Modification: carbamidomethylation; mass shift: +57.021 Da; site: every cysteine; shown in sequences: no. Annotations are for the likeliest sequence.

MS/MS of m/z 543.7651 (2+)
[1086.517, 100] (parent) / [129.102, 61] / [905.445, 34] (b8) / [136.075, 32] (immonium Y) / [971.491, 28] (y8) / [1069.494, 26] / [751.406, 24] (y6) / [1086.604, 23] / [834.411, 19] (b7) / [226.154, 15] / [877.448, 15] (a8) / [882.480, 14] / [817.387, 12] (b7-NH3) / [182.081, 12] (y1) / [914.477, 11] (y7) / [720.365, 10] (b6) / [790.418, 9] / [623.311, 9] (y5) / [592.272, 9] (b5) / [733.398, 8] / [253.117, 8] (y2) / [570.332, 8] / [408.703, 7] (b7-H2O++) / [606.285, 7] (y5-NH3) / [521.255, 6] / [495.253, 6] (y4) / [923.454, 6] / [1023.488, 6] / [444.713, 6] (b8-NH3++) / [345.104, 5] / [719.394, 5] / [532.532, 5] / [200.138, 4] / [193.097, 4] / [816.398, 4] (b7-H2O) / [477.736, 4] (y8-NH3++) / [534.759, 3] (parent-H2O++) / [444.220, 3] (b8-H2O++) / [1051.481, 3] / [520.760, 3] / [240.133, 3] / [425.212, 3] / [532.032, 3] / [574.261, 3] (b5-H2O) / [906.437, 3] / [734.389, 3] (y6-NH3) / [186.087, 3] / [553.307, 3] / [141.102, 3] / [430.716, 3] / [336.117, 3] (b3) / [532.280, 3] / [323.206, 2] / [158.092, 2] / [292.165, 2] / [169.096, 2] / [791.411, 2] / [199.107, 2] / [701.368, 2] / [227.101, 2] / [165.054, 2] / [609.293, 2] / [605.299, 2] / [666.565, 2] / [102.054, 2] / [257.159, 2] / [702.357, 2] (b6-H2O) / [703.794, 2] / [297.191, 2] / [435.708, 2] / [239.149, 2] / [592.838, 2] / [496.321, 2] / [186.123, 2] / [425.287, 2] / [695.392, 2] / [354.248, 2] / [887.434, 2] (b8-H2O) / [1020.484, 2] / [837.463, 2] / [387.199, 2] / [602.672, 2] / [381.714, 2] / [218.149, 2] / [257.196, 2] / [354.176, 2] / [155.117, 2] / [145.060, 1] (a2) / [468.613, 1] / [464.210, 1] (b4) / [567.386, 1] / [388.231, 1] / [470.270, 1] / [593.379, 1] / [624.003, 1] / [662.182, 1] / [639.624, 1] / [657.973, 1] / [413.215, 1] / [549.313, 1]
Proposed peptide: DGYKQKNAY (99%)
Modifications: none | Molecular formula: C48H71N13O16 | Bonds covered: 8 of 8 | Neutral mass: 1085.516 Da

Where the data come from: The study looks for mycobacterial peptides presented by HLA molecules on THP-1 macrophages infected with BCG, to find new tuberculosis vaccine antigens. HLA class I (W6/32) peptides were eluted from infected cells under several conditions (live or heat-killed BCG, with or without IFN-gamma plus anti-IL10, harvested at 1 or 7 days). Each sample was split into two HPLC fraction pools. The sample: organism: Homo sapiens infected with Mycobacterium bovis BCG; strain: THP-1; material: macrophage-like cells (PMA-differentiated); treatment: infection with BCG-GFP; extract: HLA class I-bound peptides (W6/32 immunoprecipitation); fraction: pooled even HPLC fractions. The peptides went into the measurement without being digested by a protease. Note that the instrument was Orbitrap Fusion Lumos.